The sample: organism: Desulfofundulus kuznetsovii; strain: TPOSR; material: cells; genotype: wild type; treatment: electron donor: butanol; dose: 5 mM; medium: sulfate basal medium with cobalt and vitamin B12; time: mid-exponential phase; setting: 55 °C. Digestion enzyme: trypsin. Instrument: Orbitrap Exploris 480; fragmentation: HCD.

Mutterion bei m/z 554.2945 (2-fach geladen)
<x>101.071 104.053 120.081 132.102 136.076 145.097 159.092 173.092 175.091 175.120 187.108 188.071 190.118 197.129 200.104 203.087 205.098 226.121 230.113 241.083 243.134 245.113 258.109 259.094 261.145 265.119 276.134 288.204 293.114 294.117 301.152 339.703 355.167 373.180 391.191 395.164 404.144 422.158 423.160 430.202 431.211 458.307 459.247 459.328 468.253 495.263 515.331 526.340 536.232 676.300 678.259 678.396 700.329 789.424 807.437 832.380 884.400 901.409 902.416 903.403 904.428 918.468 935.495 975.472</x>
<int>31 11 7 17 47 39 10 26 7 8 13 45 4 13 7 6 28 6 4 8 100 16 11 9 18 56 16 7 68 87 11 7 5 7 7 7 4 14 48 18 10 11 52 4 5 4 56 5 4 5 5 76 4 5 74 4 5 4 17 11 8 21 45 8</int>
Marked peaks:
y(1): 175.120
y(2): 288.204
y(4): 458.307
y(5): 515.331
y(6): 678.396
y(6)++: 339.703
y(7): 807.437
y(8): 935.495
y(8)++: 468.253
b(2): 173.092
b(3): 301.152
y(7)-H2O: 789.424
y(8)-NH3: 918.468
y(8)-H2O++: 459.247
y(9)-NH3++: 495.263
a(2): 145.097
immonium Q: 101.071
immonium Y: 136.076
Top candidate: TAQEYGGIIR
Certainty: confident
Chemical formula: C48H78N14O16 | Calculated monoisotopic mass: 1106.5720 Da | Explained intensity: 40% | Bond coverage: 7 of 9 | Specificity: one end was not made by the enzyme | Residues whose order the peaks leave open: T1-A2, G7-I8